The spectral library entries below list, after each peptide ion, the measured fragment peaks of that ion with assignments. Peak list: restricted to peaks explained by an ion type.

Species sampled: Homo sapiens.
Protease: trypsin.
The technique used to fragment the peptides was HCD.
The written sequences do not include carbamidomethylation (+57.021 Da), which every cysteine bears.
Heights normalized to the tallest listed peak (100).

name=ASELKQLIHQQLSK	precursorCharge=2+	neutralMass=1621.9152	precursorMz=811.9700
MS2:
110.07[11] "H immonium"
129.10[54] "y1-H2O"
147.11[7] "y1"
159.08[10] "b2"
234.15[34] "y2"
242.19[17] "int LK"
270.11[66] "b3-H2O"
288.12[82] "b3"
347.23[18] "y3"
401.21[32] "b4"
475.29[23] "y4"
507.27[8] "int IHQQ"
529.30[7] "b5"
574.83[8] "b10^2+"
585.34[7] "y5-H2O"
586.33[8] "y5-NH3"
603.35[48] "y5"
611.87[20] "y10^2+"
638.86[39] "b11^2+"
639.36[40] "b6-H2O"
657.37[30] "b6"
668.42[35] "y11^2+"
686.39[11] "b12-H2O^2+"
695.40[27] "b12^2+"
722.40[10] "y6-H2O"
738.92[8] "b13^2+"
739.42[10] "b13^2+ 13C"
740.41[100] "y6"
770.45[26] "b7"
776.45[7] "y13^2+"
802.97[41] "precursor-H2O^2+"
803.46[78] "precursor-NH3^2+"
853.50[48] "y7"
883.54[40] "b8"
966.58[58] "y8"
1020.58[30] "b9"
1077.62[39] "y9-NH3"
1094.64[63] "y9"
1148.65[8] "b10"
1222.73[35] "y10"
END
Match probability: 0.99